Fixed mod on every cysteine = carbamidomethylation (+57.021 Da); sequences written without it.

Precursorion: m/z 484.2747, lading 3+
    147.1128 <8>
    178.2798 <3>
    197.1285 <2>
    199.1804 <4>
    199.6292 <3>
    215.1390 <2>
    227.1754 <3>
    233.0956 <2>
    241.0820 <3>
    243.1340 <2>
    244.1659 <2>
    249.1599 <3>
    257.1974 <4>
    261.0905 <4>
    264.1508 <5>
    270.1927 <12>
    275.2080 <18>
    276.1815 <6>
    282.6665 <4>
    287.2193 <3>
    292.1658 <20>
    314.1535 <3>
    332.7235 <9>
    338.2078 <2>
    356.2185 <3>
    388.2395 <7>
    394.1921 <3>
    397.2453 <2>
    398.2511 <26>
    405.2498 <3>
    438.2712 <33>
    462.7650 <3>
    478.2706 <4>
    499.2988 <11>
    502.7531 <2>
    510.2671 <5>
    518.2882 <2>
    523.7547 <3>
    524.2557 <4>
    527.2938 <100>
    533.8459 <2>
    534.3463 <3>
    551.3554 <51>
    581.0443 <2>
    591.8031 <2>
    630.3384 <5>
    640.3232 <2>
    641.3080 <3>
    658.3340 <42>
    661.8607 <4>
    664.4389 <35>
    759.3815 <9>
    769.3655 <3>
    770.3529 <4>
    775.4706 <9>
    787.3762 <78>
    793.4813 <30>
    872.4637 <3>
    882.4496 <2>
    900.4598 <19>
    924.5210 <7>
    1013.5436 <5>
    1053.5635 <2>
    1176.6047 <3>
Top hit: RLQEMEILYKK - 0.99
Modifications: none | Calculated mass: 1449.8014 Da | Precursor mass error: +0.6 ppm | Matched intensity: 93% | Bond coverage: 9 of 10 | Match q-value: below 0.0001 | Neutral mass: 1449.802 Da | Order not fixed by the main ion series: R1-L2
Marked peaks: 147.1128 y1, 199.1804 IL-CO internal, 199.6292 b3++, 215.1390 EI-CO internal, 227.1754 IL internal, 233.0956 EM-CO internal, 243.1340 EI internal, 257.1974 y2-H2O, 261.0905 EM internal, 264.1508 b4++, 270.1927 b2, 275.2080 y2, 276.1815 y4++, 292.1658 YK internal, 332.7235 y5++, 338.2078 EIL-H2O internal, 356.2185 EIL internal, 388.2395 y6-H2O++, 394.1921 b6++, 397.2453 y6++, 398.2511 b3, 405.2498 LYK internal, 438.2712 y3, 462.7650 y7++, 478.2706 parent-H2O+++, 499.2988 a4, 510.2671 b4-NH3, 527.2938 b4, 551.3554 y4, 630.3384 a5, 640.3232 b5-H2O, 641.3080 b5-NH3, 658.3340 b5, 664.4389 y5, 759.3815 a6, 769.3655 b6-H2O, 770.3529 b6-NH3, 775.4706 y6-H2O, 787.3762 b6, 793.4813 y6, 872.4637 a7, 882.4496 b7-H2O, 900.4598 b7, 924.5210 y7, 1013.5436 b8, 1053.5635 y8, 1176.6047 b9

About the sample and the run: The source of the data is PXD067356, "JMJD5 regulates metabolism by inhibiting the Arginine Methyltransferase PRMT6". Organisms in this study: Homo sapiens and Mus musculus. Recorded for this sample: genotype: JMJD5 catalytically dead mutant. The proteins underwent trypsin digestion. For these measurements the instrument was Orbitrap Fusion Lumos and fragmentation was done by HCD.